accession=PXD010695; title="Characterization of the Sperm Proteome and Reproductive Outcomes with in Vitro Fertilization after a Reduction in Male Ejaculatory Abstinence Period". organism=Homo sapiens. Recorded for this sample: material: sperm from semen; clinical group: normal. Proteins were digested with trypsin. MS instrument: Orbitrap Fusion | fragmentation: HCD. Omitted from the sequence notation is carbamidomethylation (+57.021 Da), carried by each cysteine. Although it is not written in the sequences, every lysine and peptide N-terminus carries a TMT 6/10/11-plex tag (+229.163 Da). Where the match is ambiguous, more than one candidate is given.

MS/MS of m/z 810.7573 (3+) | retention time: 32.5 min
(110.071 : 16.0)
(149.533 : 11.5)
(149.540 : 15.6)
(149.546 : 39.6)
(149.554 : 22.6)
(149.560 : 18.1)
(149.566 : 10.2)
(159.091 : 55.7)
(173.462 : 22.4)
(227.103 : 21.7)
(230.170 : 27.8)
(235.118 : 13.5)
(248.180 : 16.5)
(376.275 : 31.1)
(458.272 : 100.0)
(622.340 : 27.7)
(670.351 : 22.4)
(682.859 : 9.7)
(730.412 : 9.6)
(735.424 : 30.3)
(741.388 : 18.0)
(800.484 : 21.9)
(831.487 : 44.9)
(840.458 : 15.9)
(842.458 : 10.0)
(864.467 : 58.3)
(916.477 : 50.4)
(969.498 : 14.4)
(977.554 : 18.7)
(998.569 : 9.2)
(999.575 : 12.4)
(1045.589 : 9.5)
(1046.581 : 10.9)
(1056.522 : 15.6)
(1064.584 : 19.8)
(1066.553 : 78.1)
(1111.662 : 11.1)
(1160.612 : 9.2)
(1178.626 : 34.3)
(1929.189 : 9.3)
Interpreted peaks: 458.272 [y4]; 1066.553 [y10]; 864.467 [b6]; 159.091 [W immonium]; 1178.626 [b9]; 735.424 [b5]; 230.170 [tag ion]; 622.340 [b4]; 670.351 [y6]; 227.103 [internal PE]; 1064.584 [b8]; 977.554 [b7]; 741.388 [y7]; 840.458 [y8]; 1056.522 [y19-H2O²⁺]; 969.498 [y9]; 1046.581 [b8-H2O]; 1160.612 [b9-H2O]
Best hit: ATGYLELSNWPEVAPDPSVR
Confidence: 0.99
Chemical formula: C107[13C]4H169N26[15N]O34
Calculated monoisotopic mass: 2429.2430 Da
Error: +2.9 ppm
Protein match: AP-3 complex subunit beta-1 (AP3B1, O00203)
Protein positions: 630-649
Organism: Homo sapiens
Measured neutral mass: 2429.250 Da